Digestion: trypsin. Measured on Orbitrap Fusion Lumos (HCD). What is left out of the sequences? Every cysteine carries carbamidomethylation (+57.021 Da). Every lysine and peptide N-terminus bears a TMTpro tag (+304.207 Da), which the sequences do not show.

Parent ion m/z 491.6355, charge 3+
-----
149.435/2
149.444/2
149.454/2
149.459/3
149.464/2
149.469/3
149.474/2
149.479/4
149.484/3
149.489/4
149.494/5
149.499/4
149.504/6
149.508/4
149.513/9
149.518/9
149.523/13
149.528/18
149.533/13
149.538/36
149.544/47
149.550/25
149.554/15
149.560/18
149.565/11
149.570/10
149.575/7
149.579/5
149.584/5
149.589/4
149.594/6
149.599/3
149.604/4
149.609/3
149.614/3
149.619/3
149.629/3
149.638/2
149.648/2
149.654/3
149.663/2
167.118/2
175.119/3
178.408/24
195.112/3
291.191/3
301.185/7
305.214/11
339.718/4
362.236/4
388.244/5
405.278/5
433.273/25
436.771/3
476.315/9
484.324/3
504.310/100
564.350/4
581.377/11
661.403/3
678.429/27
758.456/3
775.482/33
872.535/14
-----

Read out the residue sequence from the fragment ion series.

The precursor sits at m/z 491.6355 with charge 3+, so the neutral mass is 1471.885 Da.

The y ladder begins at 19.018 (water plus a proton) and is read from the C-terminus:
y1 175.119: +156.101 = R
y 484.324: +309.205 = an open gap
y 581.377: +97.053 = P
y 678.429: +97.052 = P
y 775.482: +97.053 = P
y 872.535: +97.053 = P
Delta (MH+ - last y): 600.36 = an open gap

b series read N-terminus first; origin at a proton (1.007):
b1 362.236: +361.229 = G with the terminal +304.21
b2 433.273: +71.037 = A
b3 504.310: +71.037 = A

Across the two ladders, b 504.310 to the complement of y 872.535: 97.05 = P

Combined: GAAPPPPP[309.205 Da]R. These steps give only the mass of each gap.

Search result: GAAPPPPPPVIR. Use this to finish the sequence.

The gap of 309.205 is PVI, calculated 309.205.
The peptide's calculated mass is 1471.884 Da.

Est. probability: 0.99
Assigned peaks: y1 (175.119); y4 (484.324); y5 (581.377); y5++ (291.191); y6 (678.429); y6++ (339.718); y7 (775.482); y7++ (388.244); y8 (872.535); y8++ (436.771); b1 (362.236); b2 (433.273); b3 (504.310); y5-NH3 (564.350); y6-NH3 (661.403); y7-NH3 (758.456); a2 (405.278); a3 (476.315); int(PP-CO) (167.118); int(PP) (195.112); intact tag (305.214)